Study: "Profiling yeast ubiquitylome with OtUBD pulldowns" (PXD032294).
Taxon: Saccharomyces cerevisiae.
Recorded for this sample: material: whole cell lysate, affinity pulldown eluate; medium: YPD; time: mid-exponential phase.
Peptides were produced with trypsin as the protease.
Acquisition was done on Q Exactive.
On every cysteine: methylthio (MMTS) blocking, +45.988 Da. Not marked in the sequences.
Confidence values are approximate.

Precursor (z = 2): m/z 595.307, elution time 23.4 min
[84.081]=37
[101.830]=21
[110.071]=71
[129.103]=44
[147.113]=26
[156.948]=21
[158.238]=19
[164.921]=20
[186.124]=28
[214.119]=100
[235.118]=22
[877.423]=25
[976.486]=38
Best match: VNVEENKTEK
Assignment confidence: probable, 90%
Alternative assignments: nothing close
Modifications: none
Theoretical neutral mass: 1188.5986 Da
Bonds covered: 3 of 9
Organism: Saccharomyces cerevisiae
Measured neutral mass: 1188.599 Da
Peaks accounted for: {"imm. K-NH3": 84.081, "y1-H2O": 129.103, "y1": 147.113, "a2": 186.124, "b2": 214.119, "y7": 877.423, "y8": 976.486}